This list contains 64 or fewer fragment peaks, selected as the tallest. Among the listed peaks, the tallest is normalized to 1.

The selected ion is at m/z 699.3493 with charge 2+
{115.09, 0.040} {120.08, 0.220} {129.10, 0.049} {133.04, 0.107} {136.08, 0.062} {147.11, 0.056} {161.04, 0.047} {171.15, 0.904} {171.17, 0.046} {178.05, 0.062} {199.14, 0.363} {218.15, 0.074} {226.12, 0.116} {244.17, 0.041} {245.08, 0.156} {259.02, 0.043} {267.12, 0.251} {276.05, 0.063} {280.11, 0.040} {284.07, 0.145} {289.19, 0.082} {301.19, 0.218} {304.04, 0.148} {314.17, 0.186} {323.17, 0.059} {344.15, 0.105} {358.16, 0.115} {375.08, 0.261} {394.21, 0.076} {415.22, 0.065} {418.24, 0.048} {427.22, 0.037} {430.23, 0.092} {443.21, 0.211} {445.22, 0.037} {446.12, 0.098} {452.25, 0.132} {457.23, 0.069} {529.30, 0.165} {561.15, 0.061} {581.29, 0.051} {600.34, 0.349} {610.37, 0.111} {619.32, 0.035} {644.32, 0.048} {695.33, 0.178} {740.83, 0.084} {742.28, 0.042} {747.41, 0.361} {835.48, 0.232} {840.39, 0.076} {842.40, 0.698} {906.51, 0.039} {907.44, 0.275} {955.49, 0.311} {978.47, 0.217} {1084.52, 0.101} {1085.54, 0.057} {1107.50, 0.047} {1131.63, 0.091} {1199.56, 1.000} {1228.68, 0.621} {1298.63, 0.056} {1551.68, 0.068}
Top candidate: VVDEIFNEYAAK (confidence 0.99)
Formula: C64H96N14O21
Monoisotopic mass: 1396.6874 Da
Precursor error: -2.4 ppm
Share of listed intensity explained: 51%
Cleavages seen: 11 of 11
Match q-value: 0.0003
Protein match: RNA-splicing ligase RtcB homolog (RTCB, Q9Y3I0)
Location: 233-244
Taxon: Homo sapiens
Peptide ends: one end was not made by the enzyme
Peaks accounted for:
m/z 120.08: F immonium
m/z 129.10: y1-H2O
m/z 136.08: Y immonium
m/z 147.11: y1
m/z 171.15: a2
m/z 199.14: b2
m/z 218.15: y2
m/z 245.08: int DE
m/z 289.19: y3
m/z 314.17: b3
m/z 344.15: int VDE
m/z 358.16: int DEI
m/z 415.22: a4
m/z 443.21: b4
m/z 452.25: y4
m/z 457.23: int VDEI
m/z 581.29: y5
m/z 695.33: y6
m/z 842.40: y7
m/z 955.49: y8
m/z 1084.52: y9
m/z 1199.56: y10
m/z 1298.63: y11

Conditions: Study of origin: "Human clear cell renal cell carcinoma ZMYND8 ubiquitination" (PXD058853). Taxonomy: Homo sapiens. Experimental condition: strain: HEK293T; material: cell lysate immunoprecipitate; genotype: overexpression of tagged ZMYND8, ubiquitin and SPOP. Enzyme used for proteolysis: trypsin. The peptides were measured on LTQ Orbitrap Elite. Where isotope peaks gave a fragment's charge, it was converted to its singly charged m/z.